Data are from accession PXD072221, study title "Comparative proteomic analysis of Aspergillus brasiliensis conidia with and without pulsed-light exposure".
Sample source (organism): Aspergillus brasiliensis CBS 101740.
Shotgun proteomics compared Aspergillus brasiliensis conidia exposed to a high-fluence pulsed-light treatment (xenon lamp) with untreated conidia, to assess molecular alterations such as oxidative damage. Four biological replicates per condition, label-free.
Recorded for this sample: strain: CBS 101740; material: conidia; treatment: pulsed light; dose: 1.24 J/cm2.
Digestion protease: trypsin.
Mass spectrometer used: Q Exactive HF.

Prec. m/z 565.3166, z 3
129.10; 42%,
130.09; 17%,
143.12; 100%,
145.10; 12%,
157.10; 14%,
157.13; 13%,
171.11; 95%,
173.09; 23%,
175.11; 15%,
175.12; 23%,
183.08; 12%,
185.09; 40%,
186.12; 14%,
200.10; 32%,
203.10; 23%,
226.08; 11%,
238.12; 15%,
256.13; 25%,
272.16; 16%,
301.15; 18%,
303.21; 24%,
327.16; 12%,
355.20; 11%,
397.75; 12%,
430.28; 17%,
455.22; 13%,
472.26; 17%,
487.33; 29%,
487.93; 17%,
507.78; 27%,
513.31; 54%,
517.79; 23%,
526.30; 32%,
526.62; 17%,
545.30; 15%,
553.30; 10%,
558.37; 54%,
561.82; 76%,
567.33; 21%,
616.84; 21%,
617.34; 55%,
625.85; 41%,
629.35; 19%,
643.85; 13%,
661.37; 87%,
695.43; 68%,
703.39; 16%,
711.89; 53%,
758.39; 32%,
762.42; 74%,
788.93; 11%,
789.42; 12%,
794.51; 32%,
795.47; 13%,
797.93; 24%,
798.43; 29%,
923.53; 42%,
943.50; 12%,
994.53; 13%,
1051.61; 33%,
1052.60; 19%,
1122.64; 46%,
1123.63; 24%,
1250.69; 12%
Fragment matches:
- y2, 303.21
- y4, 487.33
- y5, 558.37
- y6, 695.43
- y7, 794.51
- y7^2, 397.75
- y8, 923.53
- y9, 1051.61
- y9^2, 526.30
- y10, 1122.64
- y10^2, 561.82
- y11, 1250.69
- y11^2, 625.85
- y12^2, 661.37
- y13^2, 711.89
- y14^2, 762.42
- y15^2, 797.93
- b2, 171.11
- b3, 272.16
- y1-18, 129.10
- y1-17, 130.09
- y9-17^2, 517.79
- y11-18^2, 616.84
- y11-17^2, 617.34
- y13-17^2, 703.39
- y15-18^2, 788.93
- y15-17^2, 789.42
- b4-18, 355.20
- a2, 143.12
- internal AT-28, 145.10
- internal AT, 173.09
- internal TT-28, 175.11
- internal TT-18, 185.09
- internal AQ, 200.10
- internal TT, 203.10
- internal TAQ, 301.15
- y15^2 isotope, 798.43
Interpretation: VATTAQAQEVHAAIRK (near certain)
Modified residues: none | Calculated mass: 1692.9271 Da | Precursor error: +0.5 ppm | Explained intensity: 73% | Backbone bonds with an ion: 13 of 15 | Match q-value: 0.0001 | Protein's organism: Aspergillus brasiliensis | Precursor neutral mass: 1692.928 Da | Residues whose order the peaks leave open: A13-I14, R15-K16